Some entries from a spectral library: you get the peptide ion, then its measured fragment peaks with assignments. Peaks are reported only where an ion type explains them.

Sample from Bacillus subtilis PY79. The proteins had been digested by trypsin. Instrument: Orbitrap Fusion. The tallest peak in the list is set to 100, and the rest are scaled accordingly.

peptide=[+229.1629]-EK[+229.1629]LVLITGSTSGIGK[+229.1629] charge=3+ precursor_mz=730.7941
230.171 : 27.5 (whole tag); 359.214 : 3.4 (b1); 376.277 : 12.0 (y1)
433.299 : 29.6 (y2); 546.383 : 7.3 (y3); 603.405 : 16.5 (y4)
688.478 : 5.8 (a2); 690.437 : 21.6 (y5); 716.472 : 14.8 (b2)
741.969 : 2.4 (b10-H2O^2); 791.484 : 9.0 (y6); 801.562 : 20.6 (a3)
829.557 : 49.2 (b3); 878.515 : 8.7 (y7); 900.630 : 30.7 (a4)
928.625 : 100.0 (b4); 935.538 : 14.6 (y8); 1013.715 : 17.8 (a5)
1018.578 : 1.9 (y9-H2O); 1036.586 : 20.0 (y9); 1041.709 : 88.4 (b5)
1126.797 : 7.2 (a6); 1149.668 : 5.7 (y10); 1154.793 : 31.3 (b6)
1227.839 : 2.5 (a7); 1237.831 : 5.8 (b7-H2O); 1255.845 : 12.5 (b7)
1262.754 : 4.0 (y11); 1294.854 : 3.8 (b8-H2O); 1312.858 : 10.3 (b8)
1371.900 : 2.9 (a9); 1399.895 : 5.7 (b9); 2190.365 : 5.7 (parent)
Estimated confidence: 99%